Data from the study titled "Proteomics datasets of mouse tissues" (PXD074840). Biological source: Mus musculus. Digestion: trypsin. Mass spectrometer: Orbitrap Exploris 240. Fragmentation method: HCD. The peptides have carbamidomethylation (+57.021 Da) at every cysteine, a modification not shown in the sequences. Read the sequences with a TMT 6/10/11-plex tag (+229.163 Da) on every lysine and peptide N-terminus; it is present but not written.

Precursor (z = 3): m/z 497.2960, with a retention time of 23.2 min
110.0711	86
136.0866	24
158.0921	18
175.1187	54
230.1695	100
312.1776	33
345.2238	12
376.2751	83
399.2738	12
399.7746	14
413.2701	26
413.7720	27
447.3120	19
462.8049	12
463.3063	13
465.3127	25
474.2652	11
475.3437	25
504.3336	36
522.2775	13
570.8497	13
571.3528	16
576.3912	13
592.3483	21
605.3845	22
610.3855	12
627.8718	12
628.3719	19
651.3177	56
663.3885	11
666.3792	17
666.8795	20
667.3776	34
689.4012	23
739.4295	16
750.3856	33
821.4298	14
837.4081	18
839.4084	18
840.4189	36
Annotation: 376.2751 = y1 +K; 447.3120 = y2 +A; 504.3336 = y3 +G; 605.3845 = y4 +T; 610.3855 = b3-17; 739.4295 = b4-17; 230.1695 = intact tag
Suggested sequence: RLQEETGAK
Probability: 99%
Alternative assignments: n/a
Monoisotopic mass: 1488.8666 Da
Explained intensity: 27%
Backbone bonds with an ion: 4 of 8